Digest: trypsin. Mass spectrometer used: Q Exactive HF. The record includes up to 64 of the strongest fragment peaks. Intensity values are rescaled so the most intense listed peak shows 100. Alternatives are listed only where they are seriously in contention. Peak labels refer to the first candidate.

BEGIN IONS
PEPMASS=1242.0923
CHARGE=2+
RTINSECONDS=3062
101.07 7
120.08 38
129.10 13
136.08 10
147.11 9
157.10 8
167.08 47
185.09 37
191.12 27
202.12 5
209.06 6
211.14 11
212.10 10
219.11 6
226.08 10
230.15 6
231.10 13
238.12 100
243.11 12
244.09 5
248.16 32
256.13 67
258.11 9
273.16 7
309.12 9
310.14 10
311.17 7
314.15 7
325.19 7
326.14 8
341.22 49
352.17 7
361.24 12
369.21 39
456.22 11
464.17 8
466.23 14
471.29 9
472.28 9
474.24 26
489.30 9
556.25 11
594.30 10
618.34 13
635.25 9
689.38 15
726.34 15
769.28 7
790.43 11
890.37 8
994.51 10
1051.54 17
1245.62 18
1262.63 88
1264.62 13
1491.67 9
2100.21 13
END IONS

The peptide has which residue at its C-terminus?
Lysine, symbol K.

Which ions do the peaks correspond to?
[(238.12, "int(PSA-H2O)"), (1262.63, "y12"), (256.13, "int(PSA)"), (369.21, "int(PSAI)"), (120.08, "F immonium"), (248.16, "y2"), (191.12, "a2"), (474.24, "b5"), (1245.62, "y12-NH3"), (1051.54, "y10"), (689.38, "y6"), (618.34, "y5"), (129.10, "y1-H2O"), (361.24, "y3"), (790.43, "y7"), (456.22, "b5-H2O"), (136.08, "Y immonium"), (994.51, "y9"), (147.11, "y1"), (489.30, "y4"), (472.28, "y4-NH3"), (471.29, "y4-H2O"), (326.14, "int(PNGG)"), (101.07, "Q immonium"), (219.11, "b2"), (230.15, "y2-H2O")]

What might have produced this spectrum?
AFPSAINQDNYPNGGFTAEQITK (0.99)

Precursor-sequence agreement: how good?
The expected m/z is 1242.0955, making the error -2.6 ppm.

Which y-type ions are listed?
y1, y2, y3, y4, y5, y6, y7, y9, y10 and y12.

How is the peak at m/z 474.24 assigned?
Peak at m/z 474.24, assigned b5: the first 5 residues (AFPSA), charge 1+.